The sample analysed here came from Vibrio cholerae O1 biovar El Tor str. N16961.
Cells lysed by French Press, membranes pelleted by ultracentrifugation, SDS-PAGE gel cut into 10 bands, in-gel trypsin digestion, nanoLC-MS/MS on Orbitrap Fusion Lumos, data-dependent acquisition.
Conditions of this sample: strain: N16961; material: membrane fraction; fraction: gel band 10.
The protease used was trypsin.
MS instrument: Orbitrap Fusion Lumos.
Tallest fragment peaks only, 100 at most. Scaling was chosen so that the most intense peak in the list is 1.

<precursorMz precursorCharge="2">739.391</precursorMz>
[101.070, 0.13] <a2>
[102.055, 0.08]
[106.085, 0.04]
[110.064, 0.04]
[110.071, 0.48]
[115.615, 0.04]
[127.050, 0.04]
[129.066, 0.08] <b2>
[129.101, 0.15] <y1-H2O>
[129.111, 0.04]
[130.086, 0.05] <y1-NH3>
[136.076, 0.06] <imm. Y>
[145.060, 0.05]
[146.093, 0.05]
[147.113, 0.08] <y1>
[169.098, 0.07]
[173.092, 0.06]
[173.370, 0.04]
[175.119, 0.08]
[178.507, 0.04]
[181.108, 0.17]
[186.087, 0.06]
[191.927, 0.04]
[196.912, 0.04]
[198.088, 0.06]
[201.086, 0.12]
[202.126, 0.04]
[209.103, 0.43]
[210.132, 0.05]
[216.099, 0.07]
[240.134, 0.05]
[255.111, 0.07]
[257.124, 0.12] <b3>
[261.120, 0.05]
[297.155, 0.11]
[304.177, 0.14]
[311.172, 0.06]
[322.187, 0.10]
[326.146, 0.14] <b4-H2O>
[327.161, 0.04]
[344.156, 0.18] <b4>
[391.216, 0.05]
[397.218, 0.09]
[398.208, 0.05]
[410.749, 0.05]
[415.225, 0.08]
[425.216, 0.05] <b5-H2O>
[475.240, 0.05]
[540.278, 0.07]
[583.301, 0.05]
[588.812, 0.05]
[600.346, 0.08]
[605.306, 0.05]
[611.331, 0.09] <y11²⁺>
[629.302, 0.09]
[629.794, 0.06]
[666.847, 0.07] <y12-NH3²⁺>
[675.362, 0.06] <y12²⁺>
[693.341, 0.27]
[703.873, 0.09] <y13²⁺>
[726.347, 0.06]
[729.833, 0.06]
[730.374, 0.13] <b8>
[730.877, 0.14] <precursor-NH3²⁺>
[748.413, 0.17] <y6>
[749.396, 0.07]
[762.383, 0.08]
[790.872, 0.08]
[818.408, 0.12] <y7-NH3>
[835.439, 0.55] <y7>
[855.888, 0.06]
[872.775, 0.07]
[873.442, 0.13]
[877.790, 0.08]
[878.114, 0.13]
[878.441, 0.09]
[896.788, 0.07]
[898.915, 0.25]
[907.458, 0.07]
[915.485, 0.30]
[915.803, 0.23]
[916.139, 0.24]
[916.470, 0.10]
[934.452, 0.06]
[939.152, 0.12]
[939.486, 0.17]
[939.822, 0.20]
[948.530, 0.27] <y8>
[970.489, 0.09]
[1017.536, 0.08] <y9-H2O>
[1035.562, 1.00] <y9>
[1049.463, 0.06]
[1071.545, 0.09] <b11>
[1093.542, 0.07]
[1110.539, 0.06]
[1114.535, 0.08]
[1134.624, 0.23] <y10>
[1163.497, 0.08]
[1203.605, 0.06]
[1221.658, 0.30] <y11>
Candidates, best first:
#1 AGQSVSLSGQRPYK	confident
Chemical formula: C63H104N20O21
Intensity explained: 38%
Bonds covered: 10 of 13
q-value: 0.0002
Source protein: HTH cro/C1-type domain-containing protein (VC_0758, Q9KTX2)
Measured neutral mass: 1476.767 Da